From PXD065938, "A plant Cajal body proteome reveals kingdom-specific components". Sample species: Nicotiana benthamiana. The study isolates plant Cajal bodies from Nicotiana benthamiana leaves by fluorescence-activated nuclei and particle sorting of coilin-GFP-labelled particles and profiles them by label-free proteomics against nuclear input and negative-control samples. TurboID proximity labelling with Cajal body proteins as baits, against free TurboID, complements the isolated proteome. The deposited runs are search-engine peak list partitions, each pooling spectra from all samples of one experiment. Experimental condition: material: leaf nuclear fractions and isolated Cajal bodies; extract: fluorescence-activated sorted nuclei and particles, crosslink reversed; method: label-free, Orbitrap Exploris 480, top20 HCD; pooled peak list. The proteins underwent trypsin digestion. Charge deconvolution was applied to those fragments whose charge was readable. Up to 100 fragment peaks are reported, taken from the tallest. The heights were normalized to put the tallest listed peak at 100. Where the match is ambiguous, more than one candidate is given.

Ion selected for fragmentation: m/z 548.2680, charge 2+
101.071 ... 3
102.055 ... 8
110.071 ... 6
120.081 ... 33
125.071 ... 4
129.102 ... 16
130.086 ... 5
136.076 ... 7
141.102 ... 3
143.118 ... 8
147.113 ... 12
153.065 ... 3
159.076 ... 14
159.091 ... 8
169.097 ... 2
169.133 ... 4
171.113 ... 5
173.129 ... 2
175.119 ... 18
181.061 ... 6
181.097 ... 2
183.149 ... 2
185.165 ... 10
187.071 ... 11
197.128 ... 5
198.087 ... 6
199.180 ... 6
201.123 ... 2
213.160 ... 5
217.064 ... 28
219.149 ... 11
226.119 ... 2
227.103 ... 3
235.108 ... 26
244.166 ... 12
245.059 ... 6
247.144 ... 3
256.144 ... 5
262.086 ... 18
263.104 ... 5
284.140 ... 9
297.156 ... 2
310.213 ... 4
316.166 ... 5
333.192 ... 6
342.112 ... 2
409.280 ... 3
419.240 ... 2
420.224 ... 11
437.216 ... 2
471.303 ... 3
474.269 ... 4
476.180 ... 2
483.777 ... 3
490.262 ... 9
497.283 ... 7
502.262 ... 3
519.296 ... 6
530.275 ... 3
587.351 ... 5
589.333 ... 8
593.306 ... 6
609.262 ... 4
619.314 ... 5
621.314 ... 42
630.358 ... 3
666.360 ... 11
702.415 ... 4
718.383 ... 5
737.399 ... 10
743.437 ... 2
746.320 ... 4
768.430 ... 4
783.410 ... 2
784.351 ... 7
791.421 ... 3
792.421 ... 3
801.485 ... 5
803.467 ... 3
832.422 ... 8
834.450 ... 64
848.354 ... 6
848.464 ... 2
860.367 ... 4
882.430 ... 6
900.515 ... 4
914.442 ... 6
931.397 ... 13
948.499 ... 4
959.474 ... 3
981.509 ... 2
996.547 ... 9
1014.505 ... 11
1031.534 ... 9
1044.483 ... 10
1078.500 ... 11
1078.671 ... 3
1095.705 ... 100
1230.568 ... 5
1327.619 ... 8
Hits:
1. M(ox)NPAFVSWK | almost certain, 99%
Monoisotopic mass: 1094.5219 Da
Mass error: -0.4 ppm
Cleavages seen: 8 of 8
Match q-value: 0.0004
Protein match: Actin-related protein 9 (LOC107763726, A0A1S3XD01)
Precursor neutral mass: 1094.521 Da
Ion assignments:
y7	834.450
immonium F	120.081
b2	262.086
y1-H2O	129.102
y1	147.113
y5	666.360
y3	420.224
y6	737.399
immonium W	159.091
b2-NH3	245.059
b2-CH4SO	198.087
y4	519.296
y2	333.192
y2-NH3	316.166
y1-NH3	130.086
y8	948.499
b7-NH3	746.320
y4-NH3	502.262
b3-NH3	342.112